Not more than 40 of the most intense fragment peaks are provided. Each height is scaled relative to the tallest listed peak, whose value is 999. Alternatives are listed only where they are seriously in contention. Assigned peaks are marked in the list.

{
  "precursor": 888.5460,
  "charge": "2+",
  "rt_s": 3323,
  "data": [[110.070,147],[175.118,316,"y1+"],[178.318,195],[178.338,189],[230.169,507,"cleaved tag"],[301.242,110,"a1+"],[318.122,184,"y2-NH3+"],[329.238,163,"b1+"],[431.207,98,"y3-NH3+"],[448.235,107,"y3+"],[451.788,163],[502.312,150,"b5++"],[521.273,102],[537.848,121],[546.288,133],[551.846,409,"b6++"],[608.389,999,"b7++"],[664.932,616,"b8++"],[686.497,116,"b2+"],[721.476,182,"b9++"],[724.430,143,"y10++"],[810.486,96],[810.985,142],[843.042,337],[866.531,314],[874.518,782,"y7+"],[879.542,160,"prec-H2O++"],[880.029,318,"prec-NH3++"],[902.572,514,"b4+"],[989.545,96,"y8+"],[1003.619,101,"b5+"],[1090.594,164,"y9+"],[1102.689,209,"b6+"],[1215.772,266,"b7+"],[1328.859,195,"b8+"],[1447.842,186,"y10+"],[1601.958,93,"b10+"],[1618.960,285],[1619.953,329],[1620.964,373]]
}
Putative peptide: [TMT6plex]-VK[TMT6plex]TDTVLILC[Carbamidomethyl]R (confident)
Modified residues: a TMT 6/10/11-plex tag on the N-terminus, a TMT 6/10/11-plex tag on K2 and carbamidomethylation on C10; Monoisotopic mass: 1775.0745 Da; Explained intensity: 71%; Observed mass: 1775.077 Da; Stretches of unproven order: none

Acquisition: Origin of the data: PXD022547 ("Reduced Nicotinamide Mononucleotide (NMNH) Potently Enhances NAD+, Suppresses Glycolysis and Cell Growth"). Sample from Homo sapiens. Sample details: material: cultured cells. Digestion enzyme: trypsin. The spectra come from Orbitrap Fusion Lumos, and fragmentation was by HCD.